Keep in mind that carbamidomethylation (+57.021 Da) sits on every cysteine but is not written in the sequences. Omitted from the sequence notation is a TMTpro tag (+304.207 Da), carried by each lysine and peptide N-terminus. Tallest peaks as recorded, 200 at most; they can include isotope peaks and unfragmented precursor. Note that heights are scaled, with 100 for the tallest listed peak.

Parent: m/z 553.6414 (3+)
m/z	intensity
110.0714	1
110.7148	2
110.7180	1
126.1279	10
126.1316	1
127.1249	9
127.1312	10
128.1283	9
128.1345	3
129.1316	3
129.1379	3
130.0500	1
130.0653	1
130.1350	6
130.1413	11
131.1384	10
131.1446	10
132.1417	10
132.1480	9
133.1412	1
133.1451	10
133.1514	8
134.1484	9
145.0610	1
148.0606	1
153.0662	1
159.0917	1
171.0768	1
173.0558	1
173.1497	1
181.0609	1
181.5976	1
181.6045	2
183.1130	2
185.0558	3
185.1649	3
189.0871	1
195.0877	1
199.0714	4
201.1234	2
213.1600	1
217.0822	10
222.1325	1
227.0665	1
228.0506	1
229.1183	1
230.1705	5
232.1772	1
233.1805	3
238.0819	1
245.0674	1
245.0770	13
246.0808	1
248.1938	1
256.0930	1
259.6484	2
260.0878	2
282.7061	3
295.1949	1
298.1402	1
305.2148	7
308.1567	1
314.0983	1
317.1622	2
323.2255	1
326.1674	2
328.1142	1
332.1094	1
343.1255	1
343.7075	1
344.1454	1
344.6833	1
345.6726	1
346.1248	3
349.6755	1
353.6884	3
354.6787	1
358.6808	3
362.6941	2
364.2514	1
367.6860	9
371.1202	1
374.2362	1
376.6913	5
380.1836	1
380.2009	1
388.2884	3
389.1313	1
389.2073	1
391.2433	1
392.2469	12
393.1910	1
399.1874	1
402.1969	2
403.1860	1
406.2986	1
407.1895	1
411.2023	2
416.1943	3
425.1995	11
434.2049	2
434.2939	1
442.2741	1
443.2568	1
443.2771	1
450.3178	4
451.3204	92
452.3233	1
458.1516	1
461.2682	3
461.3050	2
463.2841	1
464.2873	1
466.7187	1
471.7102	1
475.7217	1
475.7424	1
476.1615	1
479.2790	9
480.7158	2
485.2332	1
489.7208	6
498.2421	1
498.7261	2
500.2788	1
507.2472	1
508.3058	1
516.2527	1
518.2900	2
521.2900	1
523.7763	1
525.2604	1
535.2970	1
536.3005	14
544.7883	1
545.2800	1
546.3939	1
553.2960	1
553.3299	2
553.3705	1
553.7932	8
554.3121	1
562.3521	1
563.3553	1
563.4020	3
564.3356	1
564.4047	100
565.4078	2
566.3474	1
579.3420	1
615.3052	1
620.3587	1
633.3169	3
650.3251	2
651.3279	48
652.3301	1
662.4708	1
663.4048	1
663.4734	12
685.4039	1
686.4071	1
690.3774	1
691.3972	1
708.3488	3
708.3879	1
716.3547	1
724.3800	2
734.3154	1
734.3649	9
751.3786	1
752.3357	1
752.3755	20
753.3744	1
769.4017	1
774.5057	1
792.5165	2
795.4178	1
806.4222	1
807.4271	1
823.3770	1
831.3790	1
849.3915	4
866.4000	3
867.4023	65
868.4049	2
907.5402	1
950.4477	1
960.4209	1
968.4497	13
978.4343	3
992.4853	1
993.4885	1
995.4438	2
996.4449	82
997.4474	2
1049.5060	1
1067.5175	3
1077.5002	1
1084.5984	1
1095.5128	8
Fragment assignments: y1 451.3204 | y2 564.4047 | y2^2+ 282.7061 | y3 663.4734 | y4 792.5165 | y5 907.5402 | b1 392.2469 | b2 479.2790 | b3 536.3005 | b4 651.3279 | b5 752.3755 | b6 867.4023 | b7 996.4449 | b8 1095.5128 | y1-NH3 434.2939 | y2-H2O 546.3939 | y4-H2O 774.5057 | b2-H2O 461.2682 | b3-H2O 518.2900 | b4-H2O 633.3169 | b5-H2O 734.3649 | b6-H2O 849.3915 | b7-H2O 978.4343 | b8-H2O 1077.5002 | a1 364.2514 | a3 508.3058 | a5 724.3800 | a7 968.4497 | a8 1067.5175 | internal-SG 145.0610 | internal-GD 173.0558 | internal-VL-CO 185.1649 | internal-DT-CO 189.0871 | internal-DT-H2O 199.0714 | internal-EV-CO 201.1234 | internal-VL 213.1600 | internal-DT 217.0822 | internal-DE-H2O 227.0665 | internal-EV 229.1183 | internal-DE 245.0770 | internal-SGD 260.0878 | internal-DTD-H2O 314.0983 | internal-TDE-H2O 328.1142 | internal-DTD 332.1094 | internal-DEV 344.1454 | internal-TDE 346.1248 | internal-GDTD 389.1313 | intact tag 305.2148 | tag reporter 126.1279 | tag reporter 126.1316 | tag reporter 127.1249 | tag reporter 127.1312 | tag reporter 128.1283 | tag reporter 128.1345 | tag reporter 129.1316 | tag reporter 129.1379 | tag reporter 130.1350 | tag reporter 130.1413 | tag reporter 131.1384 | tag reporter 131.1446 | tag reporter 132.1417 | tag reporter 132.1480 | tag reporter 133.1412 | tag reporter 133.1451 | tag reporter 133.1514 | tag reporter 134.1484 | internal-DE isotope 246.0808 | y1 isotope 452.3233 | y2 isotope 565.4078 | b4 isotope 652.3301 | b5 isotope 753.3744 | b6 isotope 868.4049 | b7 isotope 997.4474
Assignment: SSGDTDEVLK [99%]
Modified residues: only the fixed ones | Chemical formula: C58[13C]14H121N13[15N]4O26 | Calculated monoisotopic mass: 1657.9020 Da | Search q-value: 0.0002 | Protein: Protein phosphatase 1 regulatory subunit 12A (Ppp1r12a, Q9DBR7) | Observed mass: 1657.902 Da

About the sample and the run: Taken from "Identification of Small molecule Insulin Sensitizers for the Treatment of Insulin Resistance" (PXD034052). Organism: Mus musculus. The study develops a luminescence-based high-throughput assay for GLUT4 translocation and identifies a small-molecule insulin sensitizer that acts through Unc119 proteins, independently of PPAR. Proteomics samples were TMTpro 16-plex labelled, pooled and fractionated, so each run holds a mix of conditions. Sample details: multiplex: pooled TMTpro-16plex channels of mixed experimental conditions. Protease used: trypsin. Spectra from Orbitrap Eclipse, fragmentation method HCD.